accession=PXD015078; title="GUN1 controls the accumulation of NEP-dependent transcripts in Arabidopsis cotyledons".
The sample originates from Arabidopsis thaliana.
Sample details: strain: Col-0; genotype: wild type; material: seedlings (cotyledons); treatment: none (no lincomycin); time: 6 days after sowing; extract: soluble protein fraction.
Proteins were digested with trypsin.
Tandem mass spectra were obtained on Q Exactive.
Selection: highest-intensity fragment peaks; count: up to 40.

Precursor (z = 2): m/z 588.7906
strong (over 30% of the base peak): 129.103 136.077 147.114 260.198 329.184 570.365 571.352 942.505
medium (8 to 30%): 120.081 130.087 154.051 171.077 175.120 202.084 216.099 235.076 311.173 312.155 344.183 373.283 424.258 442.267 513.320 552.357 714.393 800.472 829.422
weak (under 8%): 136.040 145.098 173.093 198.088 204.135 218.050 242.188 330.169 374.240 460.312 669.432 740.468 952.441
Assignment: SM(ox)LDSNPQLR (prob. 0.99)
Elemental formula: C47H81N15O18S
Error: +5.2 ppm
Bond coverage: 5 of 9
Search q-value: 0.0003
Order not fixed by the main ion series: S1-M2, S5-N6, P7-L9
Marked peaks:
- 175.120: y1
- 513.320: y4
- 714.393: y6
- 829.422: y7
- 942.505: y8
- 235.076: b2
- 171.077: b2-CH4SO